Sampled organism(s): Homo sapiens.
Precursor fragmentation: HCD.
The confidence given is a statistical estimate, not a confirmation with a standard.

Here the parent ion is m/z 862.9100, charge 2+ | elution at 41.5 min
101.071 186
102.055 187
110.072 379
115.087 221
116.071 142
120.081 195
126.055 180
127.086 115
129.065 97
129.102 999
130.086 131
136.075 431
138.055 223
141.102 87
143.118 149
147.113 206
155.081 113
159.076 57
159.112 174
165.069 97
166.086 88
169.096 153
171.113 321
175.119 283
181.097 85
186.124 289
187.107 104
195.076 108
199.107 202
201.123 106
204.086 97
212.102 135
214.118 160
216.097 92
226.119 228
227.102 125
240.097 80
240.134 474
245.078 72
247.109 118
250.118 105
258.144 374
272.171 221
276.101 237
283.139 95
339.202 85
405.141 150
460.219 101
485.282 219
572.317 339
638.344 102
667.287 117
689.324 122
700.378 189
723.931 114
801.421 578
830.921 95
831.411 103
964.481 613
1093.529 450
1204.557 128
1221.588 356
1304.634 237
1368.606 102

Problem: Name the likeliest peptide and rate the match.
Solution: VASVM(+15.99)QEYTQSGGVRP (0.90)

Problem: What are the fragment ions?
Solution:
m/z 101.071: imm(Q)
m/z 102.055: imm(E)
m/z 116.071: y(1)
m/z 136.075: imm(Y)
m/z 143.118: a(2)
m/z 159.076: internal AS
m/z 159.112: internal SV-CO
m/z 169.096: internal SV-H2O
m/z 171.113: b(2)
m/z 187.107: internal SV
m/z 214.118: internal GGV
m/z 216.097: internal QS
m/z 240.134: b(3)-H2O
m/z 247.109: internal VM(+15.99)
m/z 258.144: b(3)
m/z 272.171: y(2)
m/z 276.101: internal M(+15.99)Q
m/z 339.202: b(4)-H2O
m/z 405.141: internal M(+15.99)QE
m/z 485.282: y(5)
m/z 572.317: y(6)
m/z 700.378: y(7)
m/z 801.421: y(8)
m/z 830.921: precursor-CH4SO 2+
m/z 964.481: y(9)
m/z 1093.529: y(10)
m/z 1204.557: y(11)-NH3
m/z 1221.588: y(11)
m/z 1368.606: y(12)